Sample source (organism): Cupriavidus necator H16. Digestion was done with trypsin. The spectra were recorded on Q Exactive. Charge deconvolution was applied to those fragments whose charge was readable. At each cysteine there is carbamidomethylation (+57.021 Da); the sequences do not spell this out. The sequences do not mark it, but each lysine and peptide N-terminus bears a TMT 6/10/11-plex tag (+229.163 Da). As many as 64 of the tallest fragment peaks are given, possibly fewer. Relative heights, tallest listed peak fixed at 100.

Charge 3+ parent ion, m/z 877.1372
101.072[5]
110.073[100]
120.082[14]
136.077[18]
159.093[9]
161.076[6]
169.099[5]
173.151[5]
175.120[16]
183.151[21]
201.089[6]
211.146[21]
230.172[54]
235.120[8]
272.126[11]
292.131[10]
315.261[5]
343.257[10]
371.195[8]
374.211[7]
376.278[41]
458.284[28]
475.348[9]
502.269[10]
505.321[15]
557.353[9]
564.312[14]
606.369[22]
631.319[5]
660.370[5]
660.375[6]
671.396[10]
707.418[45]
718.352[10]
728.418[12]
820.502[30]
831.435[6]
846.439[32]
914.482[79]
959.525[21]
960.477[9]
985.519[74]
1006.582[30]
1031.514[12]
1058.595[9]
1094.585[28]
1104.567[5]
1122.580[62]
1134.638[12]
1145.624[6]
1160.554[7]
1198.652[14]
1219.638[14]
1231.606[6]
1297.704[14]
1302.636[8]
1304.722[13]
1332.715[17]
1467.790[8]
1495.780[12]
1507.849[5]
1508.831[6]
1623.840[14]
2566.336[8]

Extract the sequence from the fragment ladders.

In neutral form, the 3+ precursor at m/z 877.1372 has a mass of 2628.390 Da.

Reading the y ions from the C-terminus, with water plus a proton (19.018) as the start:
y1 376.278: +357.260 = K(+229.16)
y2 505.321: +129.043 = E
y3 606.369: +101.048 = T
y4 707.418: +101.049 = T
y5 820.502: +113.084 = L/I
y6 1006.582: +186.080 = W
y7 1134.638: +128.056 = Q
y8 1297.704: +163.066 = Y
y10 1507.849: +210.145 = possibly L/I + P (order not shown)
Whole peptide (MH+) minus the last y ion: 1121.55 = an open gap

b ladder as read from the N-terminus, with a proton (1.007) as the base:
b1 343.257: +342.250 = L/I with the terminal +229.16
b2 458.284: +115.027 = D
b3 557.353: +99.069 = V
b4 671.396: +114.043 = N
b5 728.418: +57.022 = G
b 914.482: +186.064 = possibly W, or A + D, or E + G (order not shown)
b 985.519: +71.037 = A
b 1122.580: +137.061 = H
b 1219.638: +97.058 = P
b 1332.715: +113.077 = L/I
b 1495.780: +163.065 = Y
b 1623.840: +128.060 = Q

Together the steps give LDVNG[186.064]AHPLYQWLTTEK, with each open stretch written as its mass. Read L as L or I.

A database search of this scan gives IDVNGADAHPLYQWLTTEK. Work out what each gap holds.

186.064 Da is AD, whose residues add up to 186.064.
Calculated mass 2628.395 Da; observed 2628.390 Da.

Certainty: near certain, 99%
Annotation: 101.072 [Imm-Q], 110.073 [Imm-H], 136.077 [Imm-Y], 159.093 [Imm-W], 183.151 [int. PL-CO], 211.146 [int. PL], 230.172 [intact tag], 235.120 [int. HP], 292.131 [int. YQ], 315.261 [a1], 343.257 [b1], 374.211 [int. PLY], 376.278 [y1], 458.284 [b2], 502.269 [int. PLYQ], 505.321 [y2], 557.353 [b3], 606.369 [y3], 671.396 [b4], 707.418 [y4], 728.418 [b5], 820.502 [y5], 914.482 [b7], 985.519 [b8], 1006.582 [y6], 1094.585 [a9], 1104.567 [b9-H2O], 1122.580 [b9], 1134.638 [y7], 1219.638 [b10], 1297.704 [y8], 1304.722 [a11], 1332.715 [b11], 1467.790 [a12], 1495.780 [b12], 1507.849 [y10], 1623.840 [b13]